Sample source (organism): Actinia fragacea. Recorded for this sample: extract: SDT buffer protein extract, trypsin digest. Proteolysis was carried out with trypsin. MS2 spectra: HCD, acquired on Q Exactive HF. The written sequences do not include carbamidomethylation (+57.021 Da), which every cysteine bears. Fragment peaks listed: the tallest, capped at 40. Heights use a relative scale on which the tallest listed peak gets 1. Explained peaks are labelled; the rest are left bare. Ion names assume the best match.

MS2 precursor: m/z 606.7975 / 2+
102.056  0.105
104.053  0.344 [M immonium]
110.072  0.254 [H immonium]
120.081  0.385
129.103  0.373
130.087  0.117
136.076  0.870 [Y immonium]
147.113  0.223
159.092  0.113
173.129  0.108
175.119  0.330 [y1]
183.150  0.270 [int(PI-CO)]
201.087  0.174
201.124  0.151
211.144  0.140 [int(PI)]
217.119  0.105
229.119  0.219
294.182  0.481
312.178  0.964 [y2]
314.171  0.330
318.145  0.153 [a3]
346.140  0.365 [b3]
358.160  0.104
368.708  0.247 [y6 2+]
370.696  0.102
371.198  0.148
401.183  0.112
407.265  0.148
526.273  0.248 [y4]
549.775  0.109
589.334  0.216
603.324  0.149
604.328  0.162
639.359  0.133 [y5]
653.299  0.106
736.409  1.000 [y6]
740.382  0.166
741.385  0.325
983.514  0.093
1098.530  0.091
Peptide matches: {"[Gln->pyro-Glu]-QAYMPIVDHR": "almost certain, 99%"}
Mods: cyclisation to pyroglutamate on the N-terminus | Calculated monoisotopic mass: 1211.5757 Da | Precursor mass error: +3.9 ppm | Explained intensity: 52% | Source protein: Elastase-1-like (LOC116297737, A0A6P8I2Y9) | Position in protein: 169-178 | Observed mass: 1211.580 Da | Order taken from the database: Q1-Y3, V7-D8